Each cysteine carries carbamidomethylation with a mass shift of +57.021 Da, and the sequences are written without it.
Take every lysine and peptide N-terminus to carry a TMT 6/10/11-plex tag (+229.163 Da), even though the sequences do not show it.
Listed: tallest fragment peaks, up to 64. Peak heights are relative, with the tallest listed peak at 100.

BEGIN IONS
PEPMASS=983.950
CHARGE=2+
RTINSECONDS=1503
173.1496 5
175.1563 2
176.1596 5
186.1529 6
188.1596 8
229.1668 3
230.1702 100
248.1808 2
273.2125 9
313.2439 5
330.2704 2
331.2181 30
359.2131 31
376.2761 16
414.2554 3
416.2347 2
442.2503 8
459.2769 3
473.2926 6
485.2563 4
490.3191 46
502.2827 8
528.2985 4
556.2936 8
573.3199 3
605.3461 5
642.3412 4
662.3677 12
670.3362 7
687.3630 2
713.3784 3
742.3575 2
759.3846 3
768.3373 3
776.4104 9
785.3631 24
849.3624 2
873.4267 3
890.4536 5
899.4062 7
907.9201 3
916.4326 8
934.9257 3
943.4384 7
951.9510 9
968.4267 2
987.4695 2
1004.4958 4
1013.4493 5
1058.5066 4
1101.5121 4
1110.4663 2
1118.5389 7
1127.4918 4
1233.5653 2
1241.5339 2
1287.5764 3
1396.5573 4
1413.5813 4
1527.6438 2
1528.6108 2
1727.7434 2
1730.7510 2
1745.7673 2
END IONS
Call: EM[Oxidation]NNDNNNNGDNK - 99%
Molecular formula: C70[13C]8H125N23[15N]2O32S; Calculated monoisotopic mass: 1965.8852 Da; Bonds covered: 10 of 12; Protein: RNA helicase (PF3D7_0209800, Q9TY94); Location: 130-142; Species: Plasmodium falciparum; Observed mass: 1965.885 Da; Residues whose order the peaks leave open: M2-N4
Ions assigned: 230.1702 -> intact tag, 331.2181 -> a1+, 359.2131 -> b1+, 376.2761 -> y1+, 442.2503 -> b2-CH4SO+, 473.2926 -> y2-NH3+, 490.3191 -> y2+, 556.2936 -> b3-CH4SO+, 605.3461 -> y3+, 662.3677 -> y4+, 670.3362 -> b4-CH4SO+, 759.3846 -> y5-NH3+, 776.4104 -> y5+, 785.3631 -> b5-CH4SO+, 849.3624 -> b5+, 873.4267 -> y6-NH3+, 890.4536 -> y6+, 899.4062 -> b6-CH4SO+, 951.9510 -> precursor-CH4SO++, 987.4695 -> y7-NH3+, 1004.4958 -> y7+, 1013.4493 -> b7-CH4SO+, 1101.5121 -> y8-NH3+, 1118.5389 -> y8+, 1127.4918 -> b8-CH4SO+, 1233.5653 -> y9+, 1241.5339 -> b9-CH4SO+, 1413.5813 -> b11-CH4SO+

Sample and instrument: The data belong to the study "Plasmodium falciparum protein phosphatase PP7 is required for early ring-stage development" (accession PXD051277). The biological source of the sample is Plasmodium falciparum 3D7. Experimental condition: strain: 3D7 DiCre PP7-HA:loxP; material: schizonts (saponin-lysed parasite pellet); medium: RPMI 1640 with Albumax II in human erythrocytes; extract: SMOAC phosphopeptide enrichment, basic reversed-phase fractionation; tmt channels: vehicle (DMSO) vs rapamycin-induced PP7 disruption, 5 each; fraction: fraction 4. Protease for the digest: trypsin. Run on Orbitrap Eclipse, fragmented with HCD.